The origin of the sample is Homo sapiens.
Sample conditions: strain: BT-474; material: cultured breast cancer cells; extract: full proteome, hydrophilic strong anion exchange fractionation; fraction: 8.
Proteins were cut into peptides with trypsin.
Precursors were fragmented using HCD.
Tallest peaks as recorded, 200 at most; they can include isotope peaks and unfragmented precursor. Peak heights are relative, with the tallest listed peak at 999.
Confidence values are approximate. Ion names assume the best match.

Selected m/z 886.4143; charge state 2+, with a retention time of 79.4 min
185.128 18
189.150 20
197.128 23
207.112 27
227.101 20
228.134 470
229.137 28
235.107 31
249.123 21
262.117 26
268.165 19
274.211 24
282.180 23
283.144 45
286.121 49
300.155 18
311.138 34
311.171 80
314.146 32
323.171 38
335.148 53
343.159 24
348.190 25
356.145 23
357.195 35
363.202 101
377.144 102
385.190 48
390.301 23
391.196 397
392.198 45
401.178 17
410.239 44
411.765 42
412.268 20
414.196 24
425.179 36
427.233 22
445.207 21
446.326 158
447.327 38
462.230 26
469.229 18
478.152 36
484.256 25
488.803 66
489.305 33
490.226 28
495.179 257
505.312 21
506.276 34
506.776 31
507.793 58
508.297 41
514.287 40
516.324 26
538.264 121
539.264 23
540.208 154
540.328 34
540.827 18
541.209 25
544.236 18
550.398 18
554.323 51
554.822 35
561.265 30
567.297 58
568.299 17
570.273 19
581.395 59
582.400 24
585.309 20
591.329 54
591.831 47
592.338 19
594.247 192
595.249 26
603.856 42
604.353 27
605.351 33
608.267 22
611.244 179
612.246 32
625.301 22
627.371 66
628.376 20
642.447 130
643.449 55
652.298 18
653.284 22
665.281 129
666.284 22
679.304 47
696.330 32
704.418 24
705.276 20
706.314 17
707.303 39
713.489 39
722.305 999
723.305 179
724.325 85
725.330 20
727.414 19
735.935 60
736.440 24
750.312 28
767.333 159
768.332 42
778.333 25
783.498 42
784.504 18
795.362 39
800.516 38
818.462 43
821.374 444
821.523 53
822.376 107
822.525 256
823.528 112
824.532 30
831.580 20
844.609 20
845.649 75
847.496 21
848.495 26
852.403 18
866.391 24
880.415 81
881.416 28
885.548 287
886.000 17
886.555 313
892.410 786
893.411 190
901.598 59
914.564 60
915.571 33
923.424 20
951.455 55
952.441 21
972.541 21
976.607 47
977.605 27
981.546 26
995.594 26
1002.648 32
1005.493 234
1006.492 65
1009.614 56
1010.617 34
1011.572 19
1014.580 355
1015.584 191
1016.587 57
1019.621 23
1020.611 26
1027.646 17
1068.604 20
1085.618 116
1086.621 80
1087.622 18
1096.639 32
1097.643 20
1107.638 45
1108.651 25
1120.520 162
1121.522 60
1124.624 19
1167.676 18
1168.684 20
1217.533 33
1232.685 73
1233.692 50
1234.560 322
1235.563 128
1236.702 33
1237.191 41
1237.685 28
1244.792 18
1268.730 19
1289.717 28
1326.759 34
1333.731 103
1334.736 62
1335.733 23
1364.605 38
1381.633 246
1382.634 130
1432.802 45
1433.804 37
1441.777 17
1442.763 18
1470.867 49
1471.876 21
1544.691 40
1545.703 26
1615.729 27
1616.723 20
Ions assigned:
- internal-IA, 185.128
- internal-AY-CO, 207.112
- b(2), 228.134
- b(2) 13C, 229.137
- internal-AY, 235.107
- internal-FN, 262.117
- internal-YF-CO, 283.144
- internal-DIA, 300.155
- internal-YF, 311.138
- y(2), 335.148
- internal-NDI, 343.159
- a(3), 363.202
- internal-FND, 377.144
- b(3), 391.196
- b(3) 13C, 392.198
- internal-NDIA, 414.196
- internal-YFN, 425.179
- y(3)-NH3, 478.152
- internal-FNDI, 490.226
- y(3), 495.179
- b(4), 538.264
- b(4) 13C, 539.264
- internal-YFND, 540.208
- internal-YFND 13C, 541.209
- y(4), 594.247
- y(4) 13C, 595.249
- y(5), 665.281
- y(5) 13C, 666.284
- y(6)-NH3, 705.276
- y(6), 722.305
- y(6) 13C, 723.305
- b(6)-NH3, 750.312
- b(6), 767.333
- b(6) 13C, 768.332
- y(7), 821.374
- y(7) 13C, 822.376
- b(7), 880.415
- b(7) 13C, 881.416
- y(8), 892.410
- y(8) 13C, 893.411
- b(8), 951.455
- y(9), 1005.493
- y(9) 13C, 1006.492
- y(10), 1120.520
- y(10) 13C, 1121.522
- y(11)-NH3, 1217.533
- y(11), 1234.560
- y(11) 13C, 1235.563
- y(12)-NH3, 1364.605
- y(12), 1381.633
- y(12) 13C, 1382.634
- y(13), 1544.691
- y(13) 13C, 1545.703
- y(14), 1615.729
- y(14) 13C, 1616.723
Proposed peptides:
1) [Carbamyl]-LAYFNDIAVGAVC[Carbamidomethyl]C[Carbamidomethyl]R (0.99)
Modifications: carbamylation on the N-terminus, carbamidomethylation on C13 and carbamidomethylation on C14
Molecular formula: C76H118N22O23S2
Monoisotopic mass: 1770.8182 Da
Error: -2.3 ppm
Explained intensity: 52%
Bond coverage: 13 of 14
From protein: N-alpha-acetyltransferase 50 (NAA50, Q9GZZ1)
Order not fixed by the main ion series: C14-R15